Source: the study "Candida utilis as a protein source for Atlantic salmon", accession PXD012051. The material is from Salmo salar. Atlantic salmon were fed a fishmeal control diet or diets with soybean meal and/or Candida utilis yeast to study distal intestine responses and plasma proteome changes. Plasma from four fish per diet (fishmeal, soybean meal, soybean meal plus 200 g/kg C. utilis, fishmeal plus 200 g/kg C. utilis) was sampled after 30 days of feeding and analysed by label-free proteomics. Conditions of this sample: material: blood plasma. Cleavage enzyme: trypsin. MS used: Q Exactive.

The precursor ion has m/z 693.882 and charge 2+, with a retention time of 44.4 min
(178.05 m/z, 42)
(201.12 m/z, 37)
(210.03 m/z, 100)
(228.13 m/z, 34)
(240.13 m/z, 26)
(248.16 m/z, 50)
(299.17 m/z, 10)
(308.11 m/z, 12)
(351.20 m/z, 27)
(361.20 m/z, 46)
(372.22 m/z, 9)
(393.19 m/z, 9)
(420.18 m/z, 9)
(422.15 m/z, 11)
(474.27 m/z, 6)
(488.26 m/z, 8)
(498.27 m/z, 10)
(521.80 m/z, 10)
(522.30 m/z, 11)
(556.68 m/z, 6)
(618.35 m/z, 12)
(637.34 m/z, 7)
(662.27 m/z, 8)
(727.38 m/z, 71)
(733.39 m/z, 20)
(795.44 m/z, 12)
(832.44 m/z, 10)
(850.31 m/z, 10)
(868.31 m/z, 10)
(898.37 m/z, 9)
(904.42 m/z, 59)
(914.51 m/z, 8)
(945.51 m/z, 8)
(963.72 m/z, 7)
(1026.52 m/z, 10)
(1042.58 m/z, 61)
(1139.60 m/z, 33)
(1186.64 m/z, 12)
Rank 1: LSGSPLVDRVDTK (confidence 0.99)
Molecular formula: C59H103N17O21; Calculated mass: 1385.7514 Da; From protein: Alpha-2-macroglobulin (LOC106612537, A0ABM3FAY5); Species: Salmo salar; Neutral mass: 1385.749 Da; Order taken from the database: G3-S4, P5-L6, R9-D11, T12-K13
Annotation:
| m/z | ion |
|---|---|
| 201.12 | b2 |
| 240.13 | b3-18 |
| 248.16 | y2 |
| 521.80 | y9(2+) |
| 522.30 | y9(2+) iso1 |
| 618.35 | y5 |
| 637.34 | y12(2+) |
| 733.39 | y6 |
| 832.44 | y7 |
| 1042.58 | y9 |
| 1139.60 | b11 |
| 1186.64 | y11 |